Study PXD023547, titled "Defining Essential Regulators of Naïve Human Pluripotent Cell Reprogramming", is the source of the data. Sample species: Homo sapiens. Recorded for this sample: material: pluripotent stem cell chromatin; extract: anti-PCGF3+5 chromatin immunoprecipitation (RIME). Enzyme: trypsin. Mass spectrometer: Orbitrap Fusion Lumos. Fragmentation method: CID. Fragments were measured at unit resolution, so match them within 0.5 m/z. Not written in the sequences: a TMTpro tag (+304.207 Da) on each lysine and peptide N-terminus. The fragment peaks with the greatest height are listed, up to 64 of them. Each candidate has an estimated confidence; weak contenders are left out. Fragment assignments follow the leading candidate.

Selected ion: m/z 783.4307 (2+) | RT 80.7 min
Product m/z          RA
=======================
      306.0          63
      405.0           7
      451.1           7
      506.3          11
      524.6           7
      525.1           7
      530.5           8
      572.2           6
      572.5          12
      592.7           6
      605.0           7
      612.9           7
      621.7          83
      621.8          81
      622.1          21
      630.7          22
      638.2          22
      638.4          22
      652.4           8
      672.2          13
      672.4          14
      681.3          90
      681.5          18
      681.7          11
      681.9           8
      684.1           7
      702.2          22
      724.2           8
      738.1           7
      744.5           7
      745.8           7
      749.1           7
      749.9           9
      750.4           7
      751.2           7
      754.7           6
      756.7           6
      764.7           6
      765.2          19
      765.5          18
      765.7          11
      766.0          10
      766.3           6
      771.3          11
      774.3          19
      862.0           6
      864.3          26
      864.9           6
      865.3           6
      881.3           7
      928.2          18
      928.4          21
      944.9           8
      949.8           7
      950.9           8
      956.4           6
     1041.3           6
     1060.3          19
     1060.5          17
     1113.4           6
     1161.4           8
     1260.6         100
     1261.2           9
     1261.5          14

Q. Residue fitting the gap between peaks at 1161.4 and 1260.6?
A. The gap is 99.2, which matches valine (V), residue mass 99.1.

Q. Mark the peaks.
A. b9 = 1260.6, y2 = 306.0, b5 = 864.3, y6 = 702.2, b3 = 638.4, y8 = 928.4, b7 = 1060.3, p-H2O^2 = 774.3, y4 = 506.3, b8 = 1161.4, b2 = 525.1, y3 = 405.0, y9 = 1041.3

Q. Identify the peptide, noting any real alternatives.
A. GYLPEPVTVTW (prob. 0.99)